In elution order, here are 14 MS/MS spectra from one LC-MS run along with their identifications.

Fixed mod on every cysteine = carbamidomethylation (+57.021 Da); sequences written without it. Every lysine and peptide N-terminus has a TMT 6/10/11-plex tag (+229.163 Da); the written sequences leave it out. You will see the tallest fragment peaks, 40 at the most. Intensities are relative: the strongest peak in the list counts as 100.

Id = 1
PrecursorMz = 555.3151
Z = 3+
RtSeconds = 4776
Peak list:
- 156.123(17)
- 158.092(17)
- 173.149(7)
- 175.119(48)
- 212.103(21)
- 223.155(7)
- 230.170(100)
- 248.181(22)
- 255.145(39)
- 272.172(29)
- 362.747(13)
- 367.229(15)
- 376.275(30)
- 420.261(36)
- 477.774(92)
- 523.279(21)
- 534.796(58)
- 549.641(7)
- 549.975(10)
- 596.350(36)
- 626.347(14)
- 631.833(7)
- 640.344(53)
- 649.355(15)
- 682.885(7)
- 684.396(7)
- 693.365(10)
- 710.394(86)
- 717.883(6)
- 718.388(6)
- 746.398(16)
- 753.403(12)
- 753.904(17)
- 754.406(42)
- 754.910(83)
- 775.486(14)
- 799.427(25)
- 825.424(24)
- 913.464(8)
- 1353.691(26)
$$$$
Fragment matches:
mz,ion
158.092,y1-NH3
175.119,y1
212.103,int. NP
230.170,tag ion
255.145,y2-NH3
272.172,y2
362.747,b2++
367.229,b1
420.261,b3++
477.774,b4++
534.796,b5++
549.641,p-NH3+++
549.975,p-NH3+++ 13C
596.350,y5
631.833,b7-NH3++
640.344,b7++
649.355,y9++
693.365,y6-NH3
710.394,y6
825.424,y7
Assignment: HKDDNPNLPR, probability 99%
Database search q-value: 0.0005

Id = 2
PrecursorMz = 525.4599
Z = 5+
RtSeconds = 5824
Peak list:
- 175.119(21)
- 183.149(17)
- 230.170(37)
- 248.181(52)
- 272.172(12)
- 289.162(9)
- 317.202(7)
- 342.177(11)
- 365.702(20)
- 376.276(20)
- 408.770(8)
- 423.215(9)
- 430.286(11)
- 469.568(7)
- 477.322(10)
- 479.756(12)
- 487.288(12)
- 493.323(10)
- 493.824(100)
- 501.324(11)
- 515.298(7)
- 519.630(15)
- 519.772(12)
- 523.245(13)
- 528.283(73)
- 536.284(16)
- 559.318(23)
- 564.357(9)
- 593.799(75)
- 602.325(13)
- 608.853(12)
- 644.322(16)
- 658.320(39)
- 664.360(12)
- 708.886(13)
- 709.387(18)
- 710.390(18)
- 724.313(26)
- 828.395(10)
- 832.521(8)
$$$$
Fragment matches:
mz,ion
175.119,y1
230.170,tag ion
272.172,y2
317.202,b1
365.702,y6++
423.215,y7++
430.286,b2
479.756,y8++
501.324,b3
519.772,y9-NH3++
523.245,b12+++
528.283,y9++
536.284,b8++
593.799,b9++
658.320,b10++
828.395,y7-NH3
Assignment: SLAPDRSDDEHDPLDNTSRPR selected as M+1, probability 99%
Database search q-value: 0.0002

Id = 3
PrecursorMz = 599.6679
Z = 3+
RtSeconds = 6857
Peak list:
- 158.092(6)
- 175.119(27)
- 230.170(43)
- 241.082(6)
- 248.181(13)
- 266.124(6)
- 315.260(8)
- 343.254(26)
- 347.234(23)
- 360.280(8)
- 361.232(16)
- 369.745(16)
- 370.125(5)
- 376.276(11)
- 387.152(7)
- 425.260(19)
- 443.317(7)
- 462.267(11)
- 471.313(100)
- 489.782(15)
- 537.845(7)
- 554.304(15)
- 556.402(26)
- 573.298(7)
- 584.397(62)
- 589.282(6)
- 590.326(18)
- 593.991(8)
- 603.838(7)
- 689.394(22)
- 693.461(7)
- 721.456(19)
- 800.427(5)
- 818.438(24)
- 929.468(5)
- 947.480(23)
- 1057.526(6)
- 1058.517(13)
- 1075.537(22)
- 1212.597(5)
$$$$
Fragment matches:
mz,ion
158.092,y1-NH3
175.119,y1
230.170,tag ion
266.124,int. HQ
315.260,a1
343.254,b1
361.232,b4++
387.152,int. QEE
425.260,b5++
443.317,a2
462.267,y4
471.313,b2
489.782,b6++
554.304,b7++
556.402,a3
573.298,y5-NH3
584.397,b3
590.326,y5
603.838,b8++
689.394,y6
693.461,a4
721.456,b4
800.427,y7-H2O
818.438,y7
929.468,y8-H2O
947.480,y8
1057.526,y9-H2O
1058.517,y9-NH3
1075.537,y9
1212.597,y10
Assignment: IQIHQEEVQSSLR selected as M+1, probability 99%
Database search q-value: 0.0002

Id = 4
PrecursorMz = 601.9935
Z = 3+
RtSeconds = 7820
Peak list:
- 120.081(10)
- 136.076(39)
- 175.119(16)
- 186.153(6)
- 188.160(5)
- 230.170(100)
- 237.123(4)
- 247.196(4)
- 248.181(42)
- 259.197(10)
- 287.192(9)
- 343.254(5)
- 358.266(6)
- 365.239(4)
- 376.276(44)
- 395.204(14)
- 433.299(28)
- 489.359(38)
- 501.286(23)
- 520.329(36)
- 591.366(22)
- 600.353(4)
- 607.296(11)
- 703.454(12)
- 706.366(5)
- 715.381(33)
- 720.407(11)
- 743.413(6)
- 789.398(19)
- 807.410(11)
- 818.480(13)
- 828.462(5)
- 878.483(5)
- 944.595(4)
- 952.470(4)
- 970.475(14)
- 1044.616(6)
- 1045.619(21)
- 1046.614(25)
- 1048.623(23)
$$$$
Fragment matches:
mz,ion
136.076,Imm-Y
230.170,tag ion
358.266,y1-H2O
376.276,y1
433.299,y2
520.329,y3
591.366,y4
607.296,b3
706.366,b4
720.407,y5
743.413,b5-CH4SO
789.398,b5-H2O
807.410,b5
952.470,b6-H2O
970.475,b6
Assignment: EM[+15.9949]TVTYIEASGK selected as M+1, probability 99%
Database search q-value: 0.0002

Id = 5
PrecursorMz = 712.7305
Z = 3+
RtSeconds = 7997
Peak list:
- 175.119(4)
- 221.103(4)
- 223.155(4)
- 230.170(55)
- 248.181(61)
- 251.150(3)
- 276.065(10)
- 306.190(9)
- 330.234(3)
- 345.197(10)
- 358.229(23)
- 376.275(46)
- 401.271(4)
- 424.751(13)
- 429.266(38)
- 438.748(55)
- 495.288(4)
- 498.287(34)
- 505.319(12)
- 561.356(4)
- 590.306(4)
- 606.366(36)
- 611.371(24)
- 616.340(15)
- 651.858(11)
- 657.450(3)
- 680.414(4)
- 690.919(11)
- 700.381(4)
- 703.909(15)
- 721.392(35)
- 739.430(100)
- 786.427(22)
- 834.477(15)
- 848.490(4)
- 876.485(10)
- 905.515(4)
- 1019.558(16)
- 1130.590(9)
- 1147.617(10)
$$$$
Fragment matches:
mz,ion
223.155,int. HI-CO
230.170,tag ion
251.150,int. HI
330.234,a1
358.229,b1
376.275,y1
401.271,a2
429.266,b2
438.748,b6++
495.288,b7++
498.287,b3
505.319,y2
606.366,y3
611.371,b4
616.340,b9++
651.858,b10++
721.392,y4
739.430,b5
834.477,y5
848.490,a6
876.485,b6
905.515,y6
1019.558,y7
1130.590,y8-NH3
1147.617,y8
Assignment: QAS[-18.0106]IQHIQNAIDTEK, probability 90%
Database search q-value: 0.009

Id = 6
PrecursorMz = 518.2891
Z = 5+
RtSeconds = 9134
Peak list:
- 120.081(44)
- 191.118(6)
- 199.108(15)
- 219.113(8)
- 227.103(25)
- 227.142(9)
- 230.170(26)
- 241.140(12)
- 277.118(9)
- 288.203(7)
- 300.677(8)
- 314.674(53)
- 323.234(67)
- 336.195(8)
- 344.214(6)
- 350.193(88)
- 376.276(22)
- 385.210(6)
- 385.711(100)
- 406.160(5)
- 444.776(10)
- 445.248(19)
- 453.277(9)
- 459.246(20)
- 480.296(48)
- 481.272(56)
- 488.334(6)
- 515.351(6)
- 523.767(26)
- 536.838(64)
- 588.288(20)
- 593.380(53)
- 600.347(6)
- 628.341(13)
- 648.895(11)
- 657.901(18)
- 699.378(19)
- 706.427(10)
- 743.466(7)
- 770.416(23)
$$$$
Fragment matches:
mz,ion
120.081,Imm-F
191.118,int. FA-CO
199.108,int. EP-CO
219.113,int. FA
227.103,int. EP
230.170,tag ion
241.140,b3++
277.118,int. FE
314.674,b4++
323.234,y3++
344.214,b2
350.193,b5++
376.276,y1
385.711,b6++
406.160,int. FEE
444.776,y5++
453.277,a3
459.246,b7++
480.296,y6++
481.272,b3
515.351,y2-NH3
523.767,b8++
536.838,y7++
588.288,b9++
593.380,y8++
600.347,a4
628.341,b4
648.895,y9-H2O++
657.901,y9++
699.378,b5
706.427,y10++
743.466,y4-NH3
770.416,b6
Assignment: GGHFAAFEEPELLAQDIRK selected as M+1, probability 99%
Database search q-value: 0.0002

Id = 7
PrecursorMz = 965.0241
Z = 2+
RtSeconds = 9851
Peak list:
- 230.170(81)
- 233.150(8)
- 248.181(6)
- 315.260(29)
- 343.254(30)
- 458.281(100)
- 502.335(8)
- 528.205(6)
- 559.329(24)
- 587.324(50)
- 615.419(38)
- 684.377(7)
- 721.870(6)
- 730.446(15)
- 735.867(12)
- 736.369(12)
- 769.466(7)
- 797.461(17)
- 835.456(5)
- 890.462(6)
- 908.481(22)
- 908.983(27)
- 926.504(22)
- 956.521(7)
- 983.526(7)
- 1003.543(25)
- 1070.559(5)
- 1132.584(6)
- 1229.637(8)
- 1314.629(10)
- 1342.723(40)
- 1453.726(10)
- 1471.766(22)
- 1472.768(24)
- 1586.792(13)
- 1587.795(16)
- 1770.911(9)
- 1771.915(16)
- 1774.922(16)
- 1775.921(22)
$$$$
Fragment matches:
mz,ion
230.170,tag ion
233.150,y2
315.260,a1
343.254,b1
458.281,b2
559.329,a3
587.324,b3
615.419,y5
684.377,b4
730.446,y6
735.867,b11++
736.369,b11++ 13C
769.466,a5
797.461,b5
926.504,b6
983.526,b7
1003.543,y9
1070.559,b8
1132.584,y10
1314.629,b10
1342.723,y12
1471.766,y13
1472.768,y13 13C
1586.792,y14
1587.795,y14 13C
Assignment: IDEPLEGSEDRIITI, probability 99%
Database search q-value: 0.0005

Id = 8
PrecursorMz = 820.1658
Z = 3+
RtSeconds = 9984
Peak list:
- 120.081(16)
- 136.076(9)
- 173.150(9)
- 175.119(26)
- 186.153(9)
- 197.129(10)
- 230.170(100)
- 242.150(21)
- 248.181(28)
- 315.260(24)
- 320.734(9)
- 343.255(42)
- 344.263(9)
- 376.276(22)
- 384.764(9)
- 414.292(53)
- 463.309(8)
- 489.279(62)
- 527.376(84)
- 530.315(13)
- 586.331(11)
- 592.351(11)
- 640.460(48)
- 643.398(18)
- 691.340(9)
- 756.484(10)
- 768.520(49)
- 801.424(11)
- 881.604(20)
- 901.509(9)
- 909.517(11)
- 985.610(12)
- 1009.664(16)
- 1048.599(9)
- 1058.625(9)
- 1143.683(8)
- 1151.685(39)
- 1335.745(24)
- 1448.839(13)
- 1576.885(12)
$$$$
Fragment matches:
mz,ion
175.119,y1
230.170,tag ion
242.150,int. IQ
315.260,a1
343.255,b1
414.292,b2
489.279,y4
527.376,b3
640.460,b4
691.340,y6
768.520,b5
881.604,b6
909.517,y14++
1009.664,b7
1048.599,y7
1335.745,y10
1448.839,y11
1576.885,y12
Assignment: LALIQLQISSIKSDNVTR selected as M+1, probability 99%
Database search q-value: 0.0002

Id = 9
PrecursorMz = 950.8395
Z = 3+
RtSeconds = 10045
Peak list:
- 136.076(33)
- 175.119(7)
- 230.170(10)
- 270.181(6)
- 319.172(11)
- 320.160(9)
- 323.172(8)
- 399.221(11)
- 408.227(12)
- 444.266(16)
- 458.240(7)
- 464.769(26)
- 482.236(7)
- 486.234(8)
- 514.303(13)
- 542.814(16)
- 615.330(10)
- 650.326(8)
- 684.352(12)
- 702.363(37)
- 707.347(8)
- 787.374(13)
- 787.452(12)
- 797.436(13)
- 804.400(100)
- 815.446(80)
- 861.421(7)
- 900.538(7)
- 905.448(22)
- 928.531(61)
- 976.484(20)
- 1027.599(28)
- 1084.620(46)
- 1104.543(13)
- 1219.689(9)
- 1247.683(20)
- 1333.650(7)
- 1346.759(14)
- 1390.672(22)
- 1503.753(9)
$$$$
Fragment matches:
mz,ion
136.076,Imm-Y
175.119,y1
230.170,tag ion
270.181,int. IVG
319.172,y3
320.160,int. VGY
323.172,int. PGPA
444.266,b2
482.236,y4
486.234,int. PGPAY
615.330,b4
650.326,y6
684.352,b5-H2O
702.363,b5
707.347,y7
787.374,y8-NH3
787.452,a6
797.436,b6-H2O
804.400,y8
815.446,b6
900.538,a7
905.448,y9
928.531,b7
976.484,y10
1027.599,b8
1084.620,b9
1104.543,y11
1219.689,a10
1247.683,b10
1333.650,y13
1346.759,b11
1390.672,y14
1503.753,y15
Assignment: VDGNSLIVGYVIGTQQATPGPAYSGR selected as M+1, probability 99%
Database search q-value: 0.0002

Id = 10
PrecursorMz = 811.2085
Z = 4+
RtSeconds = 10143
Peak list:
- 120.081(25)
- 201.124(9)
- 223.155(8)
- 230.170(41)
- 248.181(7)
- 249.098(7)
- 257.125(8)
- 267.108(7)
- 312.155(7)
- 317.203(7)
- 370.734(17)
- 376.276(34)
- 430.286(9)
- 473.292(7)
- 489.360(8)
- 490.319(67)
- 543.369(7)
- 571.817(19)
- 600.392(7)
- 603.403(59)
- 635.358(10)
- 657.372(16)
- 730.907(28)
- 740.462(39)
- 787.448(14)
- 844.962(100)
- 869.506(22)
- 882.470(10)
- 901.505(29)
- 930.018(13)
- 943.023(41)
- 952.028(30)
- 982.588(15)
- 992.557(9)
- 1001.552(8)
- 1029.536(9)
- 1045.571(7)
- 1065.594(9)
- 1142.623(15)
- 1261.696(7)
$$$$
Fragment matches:
mz,ion
120.081,Imm-F
201.124,int. TV
230.170,tag ion
249.098,int. EH-H2O
257.125,int. QQ
267.108,int. EH
317.203,b1
370.734,y4++
376.276,y1
430.286,b2
473.292,y2-NH3
490.319,y2
543.369,b3
600.392,b4
603.403,y3
657.372,b10++
730.907,b11++
740.462,y4
787.448,b12++
844.962,b13++
869.506,y5
901.505,b14++
943.023,b15-H2O++
952.028,b15++
982.588,y6
992.557,b16-H2O++
1065.594,b17++
Assignment: SLIGVRNENTFLDLTVQQIEHLNK selected as M+2, probability 90% or SLIGVRNENTFLDLTVQQ[+0.9840]IEHLNK selected as M+1, probability 5%
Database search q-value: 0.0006

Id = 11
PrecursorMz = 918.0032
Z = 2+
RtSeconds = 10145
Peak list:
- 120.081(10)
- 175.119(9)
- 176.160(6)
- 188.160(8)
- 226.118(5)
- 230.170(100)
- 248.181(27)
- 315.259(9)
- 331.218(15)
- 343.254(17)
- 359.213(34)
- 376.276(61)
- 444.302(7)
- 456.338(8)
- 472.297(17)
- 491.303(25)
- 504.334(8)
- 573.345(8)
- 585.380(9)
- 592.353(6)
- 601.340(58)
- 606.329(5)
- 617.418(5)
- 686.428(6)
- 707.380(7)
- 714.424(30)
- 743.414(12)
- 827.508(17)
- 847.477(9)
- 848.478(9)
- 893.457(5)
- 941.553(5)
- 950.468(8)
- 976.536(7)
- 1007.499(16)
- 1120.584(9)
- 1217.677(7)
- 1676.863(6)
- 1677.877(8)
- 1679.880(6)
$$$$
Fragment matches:
mz,ion
230.170,tag ion
331.218,a1
359.213,b1
376.276,y1
444.302,a2
472.297,b2
491.303,y2
573.345,a3
601.340,b3
606.329,y3
686.428,a4
707.380,y4
714.424,b4
827.508,b5
893.457,y5
941.553,b7
1007.499,y7
1120.584,y8
Assignment: ELELLGGWTDDK selected as M+1, probability 99%
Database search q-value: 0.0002

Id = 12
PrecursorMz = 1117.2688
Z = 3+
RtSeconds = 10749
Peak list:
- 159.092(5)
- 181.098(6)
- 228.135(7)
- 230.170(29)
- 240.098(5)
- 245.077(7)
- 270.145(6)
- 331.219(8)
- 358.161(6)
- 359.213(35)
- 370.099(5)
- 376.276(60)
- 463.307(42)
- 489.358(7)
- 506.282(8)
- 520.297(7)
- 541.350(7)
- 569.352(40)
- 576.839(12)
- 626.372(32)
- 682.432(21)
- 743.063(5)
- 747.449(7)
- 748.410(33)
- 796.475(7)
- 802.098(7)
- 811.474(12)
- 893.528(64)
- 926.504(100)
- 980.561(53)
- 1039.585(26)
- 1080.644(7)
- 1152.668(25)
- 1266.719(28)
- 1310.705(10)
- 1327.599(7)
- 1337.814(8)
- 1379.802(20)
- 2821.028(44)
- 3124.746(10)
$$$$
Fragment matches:
mz,ion
228.135,int. LN
230.170,tag ion
245.077,int. ED
270.145,int. PTA
331.219,a1
358.161,int. IED
359.213,b1
376.276,y1
463.307,y2
541.350,a3
569.352,b3
626.372,y3
682.432,b4
796.475,y5
811.474,b5
893.528,y6
926.504,b6
980.561,y7
1039.585,b7
1152.668,b8
1266.719,b9
1310.705,y11
1379.802,b10
Assignment: EPIIEDILNLESSPTASGSSVSPGLYSK selected as M+1, probability 99%
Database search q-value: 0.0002

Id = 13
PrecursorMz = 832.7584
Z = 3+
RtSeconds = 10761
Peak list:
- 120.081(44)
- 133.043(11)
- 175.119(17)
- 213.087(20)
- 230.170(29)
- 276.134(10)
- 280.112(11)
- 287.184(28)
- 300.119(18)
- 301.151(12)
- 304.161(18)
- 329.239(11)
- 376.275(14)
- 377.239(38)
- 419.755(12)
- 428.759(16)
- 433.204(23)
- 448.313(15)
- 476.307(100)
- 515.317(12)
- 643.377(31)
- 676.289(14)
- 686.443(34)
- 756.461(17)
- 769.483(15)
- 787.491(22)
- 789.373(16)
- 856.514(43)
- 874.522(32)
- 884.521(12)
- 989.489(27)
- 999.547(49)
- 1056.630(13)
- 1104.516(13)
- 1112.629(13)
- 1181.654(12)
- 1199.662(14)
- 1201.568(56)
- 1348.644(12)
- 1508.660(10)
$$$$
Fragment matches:
mz,ion
120.081,Imm-F
133.043,Imm-C(cam)
175.119,y1
213.087,int. PD
230.170,tag ion
300.119,int. PDS
304.161,y2
377.239,b1
433.204,y3
448.313,a2
476.307,b2
676.289,y5
686.443,b4
769.483,b5-H2O
787.491,b5
789.373,y6
856.514,b6-H2O
874.522,b6
989.489,y8
1104.516,y9
1201.568,y10
1348.644,y11
1508.660,y12
Assignment: FVPLTSICFPDSLLQDEER selected as M+1, probability 99%
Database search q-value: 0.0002

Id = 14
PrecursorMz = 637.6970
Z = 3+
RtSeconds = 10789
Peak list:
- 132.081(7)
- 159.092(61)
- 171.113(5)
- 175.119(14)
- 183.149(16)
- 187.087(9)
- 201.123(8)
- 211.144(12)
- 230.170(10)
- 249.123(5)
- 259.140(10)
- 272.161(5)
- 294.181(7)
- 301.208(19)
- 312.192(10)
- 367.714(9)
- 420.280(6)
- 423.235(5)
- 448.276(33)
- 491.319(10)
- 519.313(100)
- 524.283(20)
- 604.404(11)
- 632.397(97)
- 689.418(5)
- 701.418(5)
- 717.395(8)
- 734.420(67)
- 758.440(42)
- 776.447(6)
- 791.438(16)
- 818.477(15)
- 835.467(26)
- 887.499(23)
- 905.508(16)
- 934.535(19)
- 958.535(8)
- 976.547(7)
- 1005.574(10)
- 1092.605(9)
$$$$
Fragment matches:
mz,ion
159.092,Imm-W
171.113,int. AV
175.119,y1
183.149,int. PL-CO
201.123,int. VT
211.144,int. PL
230.170,tag ion
249.123,int. TF
259.140,y2-NH3
272.161,int. AVT
294.181,int. TPL-H2O
301.208,b1
312.192,int. TPL
367.714,y6++
420.280,a2
423.235,y3
448.276,b2
491.319,a3
519.313,b3
524.283,y4
604.404,a4
632.397,b4
717.395,y6-NH3
734.420,y6
818.477,b5
835.467,y7
887.499,b6-H2O
905.508,b6
934.535,y8
958.535,b7-H2O
976.547,b7
1005.574,y9
1092.605,y10
Assignment: AFALWSAVTPLTFTR selected as M+1, probability 99%
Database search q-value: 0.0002

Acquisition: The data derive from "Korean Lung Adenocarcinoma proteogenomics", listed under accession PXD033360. Species sampled: Homo sapiens. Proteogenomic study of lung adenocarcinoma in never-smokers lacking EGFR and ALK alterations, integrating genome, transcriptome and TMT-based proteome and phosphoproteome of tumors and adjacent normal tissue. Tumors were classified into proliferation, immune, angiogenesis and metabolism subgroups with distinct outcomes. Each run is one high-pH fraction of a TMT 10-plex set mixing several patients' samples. Recorded for this sample: material: lung tissue; clinical group: never-smoker lung adenocarcinoma without EGFR or ALK alteration; extract: tryptic peptides, high-pH reversed-phase fraction, global proteome; fraction: 13. Digestion enzyme: trypsin. Acquired on Q Exactive with HCD.